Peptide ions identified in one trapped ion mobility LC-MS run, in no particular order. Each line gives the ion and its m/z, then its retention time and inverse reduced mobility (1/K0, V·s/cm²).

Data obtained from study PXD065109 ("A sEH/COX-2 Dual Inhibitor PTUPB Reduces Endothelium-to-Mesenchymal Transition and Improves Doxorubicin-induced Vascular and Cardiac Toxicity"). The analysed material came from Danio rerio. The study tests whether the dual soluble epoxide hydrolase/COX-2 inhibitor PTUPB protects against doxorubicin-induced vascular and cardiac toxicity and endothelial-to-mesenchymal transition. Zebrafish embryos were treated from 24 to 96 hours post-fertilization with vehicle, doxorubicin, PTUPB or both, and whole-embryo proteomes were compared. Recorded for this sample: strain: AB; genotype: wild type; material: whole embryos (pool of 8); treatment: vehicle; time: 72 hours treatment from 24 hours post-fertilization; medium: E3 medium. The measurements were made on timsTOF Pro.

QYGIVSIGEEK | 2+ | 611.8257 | 62.9 min | 0.892
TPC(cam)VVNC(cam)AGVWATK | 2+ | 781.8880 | 63.0 min | 1.002
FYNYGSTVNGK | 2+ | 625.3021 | 52.9 min | 0.891
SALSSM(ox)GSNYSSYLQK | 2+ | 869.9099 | 53.4 min | 1.051
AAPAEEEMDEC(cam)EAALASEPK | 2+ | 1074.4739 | 52.9 min | 1.142
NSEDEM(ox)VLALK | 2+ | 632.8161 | 58.2 min | 0.891
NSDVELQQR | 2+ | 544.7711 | 21.2 min | 0.815
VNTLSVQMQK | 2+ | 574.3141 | 53.3 min | 0.865
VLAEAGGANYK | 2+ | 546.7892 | 52.0 min | 0.842
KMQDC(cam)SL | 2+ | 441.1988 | 22.2 min | 0.738
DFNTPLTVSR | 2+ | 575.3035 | 60.0 min | 0.849
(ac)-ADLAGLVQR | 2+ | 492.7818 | 53.5 min | 0.829
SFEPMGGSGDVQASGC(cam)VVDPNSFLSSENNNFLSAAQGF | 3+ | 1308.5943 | 65.7 min | 1.111
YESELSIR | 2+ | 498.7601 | 57.7 min | 0.813
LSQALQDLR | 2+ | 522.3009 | 61.0 min | 0.835
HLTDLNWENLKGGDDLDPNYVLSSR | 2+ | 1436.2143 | 68.3 min | 1.316
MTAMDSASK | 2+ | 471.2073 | 19.1 min | 0.768
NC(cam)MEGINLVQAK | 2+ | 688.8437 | 62.0 min | 0.966
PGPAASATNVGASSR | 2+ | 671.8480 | 49.6 min | 0.903
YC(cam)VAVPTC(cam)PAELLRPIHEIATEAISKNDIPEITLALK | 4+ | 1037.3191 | 70.0 min | 0.975
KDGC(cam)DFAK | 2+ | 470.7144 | 16.4 min | 0.775
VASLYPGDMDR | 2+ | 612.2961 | 60.0 min | 0.897
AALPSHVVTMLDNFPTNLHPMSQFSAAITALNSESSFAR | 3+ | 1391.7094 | 69.3 min | 1.307
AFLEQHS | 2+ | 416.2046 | 25.0 min | 0.746